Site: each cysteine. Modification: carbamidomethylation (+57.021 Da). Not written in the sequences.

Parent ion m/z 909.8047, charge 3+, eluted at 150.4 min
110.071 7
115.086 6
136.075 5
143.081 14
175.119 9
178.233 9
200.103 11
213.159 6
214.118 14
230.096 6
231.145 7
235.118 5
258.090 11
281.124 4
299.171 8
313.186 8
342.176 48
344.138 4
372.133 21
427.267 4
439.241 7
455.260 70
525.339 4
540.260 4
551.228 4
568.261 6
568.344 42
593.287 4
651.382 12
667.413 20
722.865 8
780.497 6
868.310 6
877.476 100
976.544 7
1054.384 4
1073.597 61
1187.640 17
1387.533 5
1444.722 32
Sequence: (carb)-VAQLIVIASDETPCNPVPESYLIR, highly likely, 90%
Mass error: -1.0 ppm; Cleavages seen: 14 of 23; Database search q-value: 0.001; Source protein: Cartilage intermediate layer protein 1 (CILP, O75339); Protein positions: 389-412; Taxon: Homo sapiens; Residues the ladder does not order: A8-T12, P13-C14, P18-E19, S20-I23
Labelled peaks: 175.119 y1, 651.382 y5, 877.476 y7, 439.241 y7^2, 976.544 y8, 1073.597 y9, 1187.640 y10, 1444.722 y12, 722.865 y12^2, 143.081 b1, 214.118 b2, 342.176 b3, 455.260 b4, 568.344 b5, 667.413 b6, 780.497 b7, 115.086 a1, 427.267 a4, 200.103 int(AQ), 213.159 int(IV), 230.096 int(PC-28), 258.090 int(PC), 313.186 int(AQL), 372.133 int(PCN), 136.075 imm Y

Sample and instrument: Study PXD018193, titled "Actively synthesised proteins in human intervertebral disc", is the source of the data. Sample organism: Homo sapiens. Recorded for this sample: material: annulus fibrosus; treatment: ex vivo explant culture with heavy arginine and lysine in hypoxia (1% oxygen); time: 7 days; medium: arginine- and lysine-free alpha-MEM with 10% dialysed FBS, Arg6 and Lys4. The peptides come from proteins digested with trypsin. Which instrument and fragmentation? Orbitrap Fusion Lumos and HCD.